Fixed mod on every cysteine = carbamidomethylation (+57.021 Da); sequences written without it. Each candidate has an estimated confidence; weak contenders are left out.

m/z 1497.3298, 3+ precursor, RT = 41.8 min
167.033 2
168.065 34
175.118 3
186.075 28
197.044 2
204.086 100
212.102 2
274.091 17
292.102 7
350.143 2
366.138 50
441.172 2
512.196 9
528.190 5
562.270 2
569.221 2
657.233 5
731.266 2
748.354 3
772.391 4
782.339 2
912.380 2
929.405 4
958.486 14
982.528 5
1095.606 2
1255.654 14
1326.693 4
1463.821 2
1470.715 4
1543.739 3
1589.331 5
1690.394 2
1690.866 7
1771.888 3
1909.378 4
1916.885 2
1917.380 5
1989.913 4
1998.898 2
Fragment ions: 175.118 y(1) +R; 562.270 y(5); 748.354 y(6) +W; 958.486 y(8) +PI; 1255.654 y(11) +PSI; 1326.693 y(12) +A; 212.102 b(2) +NP; 782.339 b(7); 929.405 b(8) +F; 912.380 b(8)-NH3; 168.065 ox HexNAc-2H2O; 186.075 ox HexNAc-H2O; 204.086 ox HexNAc; 366.138 ox HexHexNAc; 512.196 ox HexHexNAcFuc; 528.190 ox Hex2HexNAc; 1470.715 Y1^2; 1543.739 Y1+Fuc^2; 441.172 PNND internal
Best match: NPNNDQVFPNGTLAPSIPIWGGSWR, glycosylated (about 1753 Da of glycan, composition uncertain)
Est. probability: 0.90
Close rivals: none

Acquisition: Protease used: trypsin. Spectra were acquired by HCD fragmentation.